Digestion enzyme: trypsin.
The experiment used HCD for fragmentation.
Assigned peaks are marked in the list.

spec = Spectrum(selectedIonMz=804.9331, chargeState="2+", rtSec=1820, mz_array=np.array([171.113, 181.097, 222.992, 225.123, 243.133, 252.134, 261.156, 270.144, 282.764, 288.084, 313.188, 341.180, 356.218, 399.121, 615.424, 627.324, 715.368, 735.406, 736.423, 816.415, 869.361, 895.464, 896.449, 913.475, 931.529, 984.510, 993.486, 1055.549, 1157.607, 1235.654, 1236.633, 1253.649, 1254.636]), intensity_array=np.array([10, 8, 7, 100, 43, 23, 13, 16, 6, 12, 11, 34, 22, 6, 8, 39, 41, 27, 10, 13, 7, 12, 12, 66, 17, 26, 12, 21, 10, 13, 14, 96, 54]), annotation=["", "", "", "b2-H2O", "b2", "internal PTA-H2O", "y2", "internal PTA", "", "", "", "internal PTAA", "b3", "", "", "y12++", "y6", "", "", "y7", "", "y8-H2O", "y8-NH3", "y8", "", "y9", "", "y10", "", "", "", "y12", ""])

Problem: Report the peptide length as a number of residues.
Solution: The peptide is 15 residues long.

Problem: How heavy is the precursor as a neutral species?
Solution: 1607.852 Da, i.e. (m/z − 1.00728) × 2.

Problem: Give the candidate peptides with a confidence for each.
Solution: [+42.0106]-SLLPTAAPTPNKDNK
Estimated probability: 99%
Alternatives: nothing close

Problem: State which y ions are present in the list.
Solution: y2, y6, y7, y8, y9, y10 and y12.

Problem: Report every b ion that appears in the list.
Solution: b2 and b3.

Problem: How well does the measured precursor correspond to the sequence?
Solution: The theoretical value, m/z 804.9332, yields a relative error of -0.1 ppm.

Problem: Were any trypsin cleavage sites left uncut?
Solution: Cleavage was missed after K12, for a total of 1.